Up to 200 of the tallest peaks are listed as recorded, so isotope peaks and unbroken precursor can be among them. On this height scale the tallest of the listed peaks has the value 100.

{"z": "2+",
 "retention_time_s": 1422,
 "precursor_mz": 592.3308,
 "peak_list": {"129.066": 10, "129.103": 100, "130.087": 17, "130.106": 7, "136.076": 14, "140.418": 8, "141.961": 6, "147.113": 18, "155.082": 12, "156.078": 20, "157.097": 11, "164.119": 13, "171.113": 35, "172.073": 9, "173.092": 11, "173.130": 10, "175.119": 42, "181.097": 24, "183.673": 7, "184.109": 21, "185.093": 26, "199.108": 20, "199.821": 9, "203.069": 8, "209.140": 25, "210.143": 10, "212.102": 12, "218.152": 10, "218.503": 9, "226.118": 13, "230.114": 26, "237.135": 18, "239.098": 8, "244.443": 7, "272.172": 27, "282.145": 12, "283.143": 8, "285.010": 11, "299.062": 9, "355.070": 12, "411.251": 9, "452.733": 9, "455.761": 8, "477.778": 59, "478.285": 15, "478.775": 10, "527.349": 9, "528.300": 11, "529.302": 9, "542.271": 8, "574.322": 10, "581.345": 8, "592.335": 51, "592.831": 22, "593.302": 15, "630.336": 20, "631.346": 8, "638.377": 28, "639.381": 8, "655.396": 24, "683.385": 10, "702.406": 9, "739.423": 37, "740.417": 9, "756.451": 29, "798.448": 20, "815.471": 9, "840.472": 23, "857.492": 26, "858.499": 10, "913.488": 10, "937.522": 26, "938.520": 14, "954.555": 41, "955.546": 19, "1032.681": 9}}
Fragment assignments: y1 (175.119) | y2 (272.172) | y4 (527.349) | y6 (655.396) | y7 (756.451) | y8 (857.492) | y9 (954.555) | y9(2+) (477.778) | y10(2+) (528.300) | b2 (129.066) | b3 (230.114) | y3-NH3 (411.251) | y5-NH3 (581.345) | y6-NH3 (638.377) | y7-NH3 (739.423) | y8-NH3 (840.472) | y9-NH3 (937.522) | b3-H2O (212.102) | prec(2+) (592.335) | y6-NH3+i (639.381) | y8+i (858.499) | y9-NH3+i (938.520)
Proposed sequence: GATPTTGAVRPR (prob. 0.99)
Mods: none
Elemental formula: C49H86N18O16
Intensity explained: 40%
Bonds covered: 8 of 11
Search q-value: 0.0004

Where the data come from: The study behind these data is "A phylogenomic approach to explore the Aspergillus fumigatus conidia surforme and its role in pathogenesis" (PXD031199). Experimental condition: material: conidial surface peptides (trypsin shaving); medium: potato dextrose agar. Enzyme used for proteolysis: trypsin. The spectra were recorded on Q Exactive HF.